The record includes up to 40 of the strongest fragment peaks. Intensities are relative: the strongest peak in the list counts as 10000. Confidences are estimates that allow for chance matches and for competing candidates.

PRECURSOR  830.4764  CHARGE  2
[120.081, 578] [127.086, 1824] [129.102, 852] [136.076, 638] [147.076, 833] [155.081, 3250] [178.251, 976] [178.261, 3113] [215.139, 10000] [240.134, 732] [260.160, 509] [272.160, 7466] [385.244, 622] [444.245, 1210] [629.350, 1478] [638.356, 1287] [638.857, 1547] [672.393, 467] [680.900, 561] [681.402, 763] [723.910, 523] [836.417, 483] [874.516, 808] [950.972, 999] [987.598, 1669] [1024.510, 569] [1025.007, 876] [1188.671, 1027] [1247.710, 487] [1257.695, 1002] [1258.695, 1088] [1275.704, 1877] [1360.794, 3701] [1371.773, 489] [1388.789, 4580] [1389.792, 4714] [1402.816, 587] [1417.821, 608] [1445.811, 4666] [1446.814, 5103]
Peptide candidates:
#1 EKILRYALSNSIGPV (prob. 99%)
Mods: none | Elemental formula: C75H126N20O22 | Error: +1.6 ppm | Explained intensity: 82% | Bond coverage: 7 of 14 | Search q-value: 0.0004
Fragment matches:
ion	m/z
y2	215.139
y3	272.160
y4	385.244
y13	1402.816
b7	874.516
b8	987.598
b10	1188.671
b11	1275.704
b11^2+	638.356
b12	1388.789
b13	1445.811
b2-H2O	240.134
b11-H2O	1257.695
b11-H2O^2+	629.350
b12-NH3	1371.773
a11	1247.710
a12	1360.794
a13	1417.821
internal GP-CO	127.086
internal GP	155.081
imm Y	136.076
b11^2+ isotope	638.857
b11-H2O isotope	1258.695
b12 isotope	1389.792
b13 isotope	1446.814

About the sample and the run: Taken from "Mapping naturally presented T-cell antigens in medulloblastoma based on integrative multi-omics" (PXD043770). Sample species: Homo sapiens. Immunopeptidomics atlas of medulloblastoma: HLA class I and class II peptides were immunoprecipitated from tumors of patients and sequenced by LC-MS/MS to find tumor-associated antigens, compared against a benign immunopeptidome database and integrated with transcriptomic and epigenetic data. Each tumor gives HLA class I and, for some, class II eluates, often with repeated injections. Sample details: material: brain tumor tissue; clinical group: medulloblastoma; extract: HLA class II immunoprecipitation (Tü39 and L243). These peptides were analyzed without prior protease digestion. Spectra were recorded on Orbitrap Fusion Lumos using HCD fragmentation.